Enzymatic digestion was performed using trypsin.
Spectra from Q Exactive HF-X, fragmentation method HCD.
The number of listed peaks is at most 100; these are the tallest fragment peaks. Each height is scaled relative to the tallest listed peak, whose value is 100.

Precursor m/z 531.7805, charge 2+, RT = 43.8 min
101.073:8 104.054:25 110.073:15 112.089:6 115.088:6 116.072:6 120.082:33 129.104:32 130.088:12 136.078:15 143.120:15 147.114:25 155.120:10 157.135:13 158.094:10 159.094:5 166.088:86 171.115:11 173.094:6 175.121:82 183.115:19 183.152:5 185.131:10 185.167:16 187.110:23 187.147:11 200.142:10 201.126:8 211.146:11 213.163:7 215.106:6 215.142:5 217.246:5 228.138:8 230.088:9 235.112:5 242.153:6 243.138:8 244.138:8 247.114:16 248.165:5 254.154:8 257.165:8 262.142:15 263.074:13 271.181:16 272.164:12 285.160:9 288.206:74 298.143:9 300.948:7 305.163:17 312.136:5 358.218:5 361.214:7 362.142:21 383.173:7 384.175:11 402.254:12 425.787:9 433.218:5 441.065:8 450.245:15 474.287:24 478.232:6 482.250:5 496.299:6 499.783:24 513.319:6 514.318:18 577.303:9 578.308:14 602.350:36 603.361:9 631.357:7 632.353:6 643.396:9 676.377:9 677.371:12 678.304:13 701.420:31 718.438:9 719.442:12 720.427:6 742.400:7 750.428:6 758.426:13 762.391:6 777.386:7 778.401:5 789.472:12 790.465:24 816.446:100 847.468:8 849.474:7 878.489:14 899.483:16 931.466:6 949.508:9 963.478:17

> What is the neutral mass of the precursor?
1061.546 Da, calculated as (m/z − 1.00728) × 2.

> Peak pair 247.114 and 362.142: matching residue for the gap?
gap=115.028; residue=aspartate (D); residue mass=115.027

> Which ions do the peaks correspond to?
175.121 = y(1); 288.206 = y(2); 474.287 = y(3); 602.350 = y(4); 701.420 = y(5); 816.446 = y(6); 963.478 = y(7); 482.250 = y(7) 2+; 247.114 = b(2); 362.142 = b(3); 158.094 = y(1)-NH3; 271.181 = y(2)-NH3; 899.483 = y(7)-CH4SO; 450.245 = y(7)-CH4SO 2+; 183.115 = b(2)-CH4SO; 298.143 = b(3)-CH4SO; 499.783 = precursor-CH4SO 2+; 101.073 = Imm-Q; 104.054 = Imm-M; 112.089 = Imm-R-NH3; 159.094 = Imm-W

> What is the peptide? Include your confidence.
VM(+15.99)DVQWIR
Conf.: confident
Not ruled out: none

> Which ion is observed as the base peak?
You are looking at y(6) at m/z 816.446, which corresponds to the last 6 residues (DVQWIR), charge 1+.

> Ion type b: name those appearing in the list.
b2 and b3.

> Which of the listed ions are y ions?
y1, y2, y3, y4, y5, y6 and y7.